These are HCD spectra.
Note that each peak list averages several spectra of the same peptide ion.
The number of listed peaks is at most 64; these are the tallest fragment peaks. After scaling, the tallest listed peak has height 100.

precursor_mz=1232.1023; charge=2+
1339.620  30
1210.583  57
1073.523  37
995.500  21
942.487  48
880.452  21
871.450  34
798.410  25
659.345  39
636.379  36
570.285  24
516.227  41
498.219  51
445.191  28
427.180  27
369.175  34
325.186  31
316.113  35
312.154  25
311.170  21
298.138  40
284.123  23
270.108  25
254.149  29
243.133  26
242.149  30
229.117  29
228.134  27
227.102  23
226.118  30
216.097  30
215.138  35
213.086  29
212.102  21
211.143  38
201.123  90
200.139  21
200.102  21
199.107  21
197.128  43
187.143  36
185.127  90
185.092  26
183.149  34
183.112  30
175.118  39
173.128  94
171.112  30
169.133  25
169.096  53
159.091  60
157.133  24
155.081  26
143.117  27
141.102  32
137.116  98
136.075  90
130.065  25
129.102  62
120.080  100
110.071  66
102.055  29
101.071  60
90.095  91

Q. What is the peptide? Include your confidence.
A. TVEDAVK[Label:13C(6)15N(2)]EMLEHMASTLAQGER[Label:13C(6)15N(4)]
Reliability: 99%
Alternatives: none found

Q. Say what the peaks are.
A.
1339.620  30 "y12"
1210.583  57 "y11"
1073.523  37 "y10"
995.500  21 "none"
942.487  48 "y9"
880.452  21 "b8"
871.450  34 "y8"
798.410  25 "none"
659.345  39 "none"
636.379  36 "none"
570.285  24 "y5"
516.227  41 "b5"
498.219  51 "b5-H2O"
445.191  28 "b4"
427.180  27 "b4-H2O"
369.175  34 "none"
325.186  31 "none"
316.113  35 "EDA internal"
312.154  25 "b3-H2O"
311.170  21 "none"
298.138  40 "none"
284.123  23 "none"
270.108  25 "none"
254.149  29 "none"
243.133  26 "none"
242.149  30 "none"
229.117  29 "none"
228.134  27 "none"
227.102  23 "none"
226.118  30 "none"
216.097  30 "none"
215.138  35 "none"
213.086  29 "none"
212.102  21 "none"
211.143  38 "none"
201.123  90 "b2"
200.139  21 "none"
200.102  21 "none"
199.107  21 "none"
197.128  43 "none"
187.143  36 "none"
185.127  90 "y1"
185.092  26 "none"
183.149  34 "none"
183.112  30 "b2-H2O"
175.118  39 "none"
173.128  94 "a2"
171.112  30 "none"
169.133  25 "none"
169.096  53 "none"
159.091  60 "none"
157.133  24 "none"
155.081  26 "none"
143.117  27 "none"
141.102  32 "none"
137.116  98 "none"
136.075  90 "none"
130.065  25 "none"
129.102  62 "none"
120.080  100 "none"
110.071  66 "imm H"
102.055  29 "imm E"
101.071  60 "imm Q"
90.095  91 "none"